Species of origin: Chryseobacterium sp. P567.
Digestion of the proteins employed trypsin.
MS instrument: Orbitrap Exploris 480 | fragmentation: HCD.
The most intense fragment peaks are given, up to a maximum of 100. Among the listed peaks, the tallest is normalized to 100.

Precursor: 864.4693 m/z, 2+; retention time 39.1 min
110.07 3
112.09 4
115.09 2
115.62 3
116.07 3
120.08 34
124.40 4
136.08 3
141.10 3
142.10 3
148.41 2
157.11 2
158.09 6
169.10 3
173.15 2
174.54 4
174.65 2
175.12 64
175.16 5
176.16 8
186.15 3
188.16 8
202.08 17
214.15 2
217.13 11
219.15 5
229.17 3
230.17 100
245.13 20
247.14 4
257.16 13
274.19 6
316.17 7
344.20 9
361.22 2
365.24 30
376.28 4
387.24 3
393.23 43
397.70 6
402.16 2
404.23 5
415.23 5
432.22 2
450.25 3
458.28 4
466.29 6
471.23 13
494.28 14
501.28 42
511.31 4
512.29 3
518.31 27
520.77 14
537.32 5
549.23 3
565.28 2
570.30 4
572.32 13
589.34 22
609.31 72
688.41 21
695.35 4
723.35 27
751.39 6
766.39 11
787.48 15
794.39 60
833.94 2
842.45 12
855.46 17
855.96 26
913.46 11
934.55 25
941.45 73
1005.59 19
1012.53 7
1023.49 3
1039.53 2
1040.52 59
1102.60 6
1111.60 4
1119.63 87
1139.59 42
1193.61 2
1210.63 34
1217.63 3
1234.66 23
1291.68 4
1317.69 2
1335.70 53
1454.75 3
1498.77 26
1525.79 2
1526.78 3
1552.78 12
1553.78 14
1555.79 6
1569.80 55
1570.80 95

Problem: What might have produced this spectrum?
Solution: [TMT6plex]-YTDNAFVVAPFVR
Match probability: 99%

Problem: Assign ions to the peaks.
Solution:
  112.09 Imm-R-NH3
  120.08 Imm-F
  136.08 Imm-Y
  141.10 internal AP-CO
  157.11 y1-H2O
  158.09 y1-NH3
  169.10 internal AP
  175.12 y1
  217.13 internal PF-CO
  219.15 internal FV-CO
  230.17 cleaved tag
  245.13 internal PF
  247.14 internal FV
  257.16 y2-NH3
  274.19 y2
  316.17 internal APF
  344.20 internal PFV
  365.24 a1
  393.23 b1
  402.16 internal TDNA
  404.23 y3-NH3
  415.23 internal VAPF
  432.22 internal NAFV
  466.29 a2
  494.28 b2
  501.28 y4-NH3
  518.31 y4
  572.32 y5-NH3
  589.34 y5
  609.31 b3
  688.41 y6
  695.35 a4
  723.35 b4
  766.39 a5
  787.48 y7
  794.39 b5
  855.46 precursor-H2O++
  855.96 precursor-NH3++
  913.46 a6
  934.55 y8
  941.45 b6
  1005.59 y9
  1012.53 a7
  1023.49 b7-NH3
  1040.52 b7
  1102.60 y10-NH3
  1111.60 a8
  1119.63 y10
  1139.59 b8
  1193.61 b9-NH3
  1210.63 b9
  1217.63 y11-NH3
  1234.66 y11
  1317.69 y12-H2O
  1335.70 y12
  1454.75 b11

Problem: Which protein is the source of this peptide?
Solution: Porin family protein (EU348_02500, A0A411DIB1, Chryseobacterium indologenes), residues 94 to 106.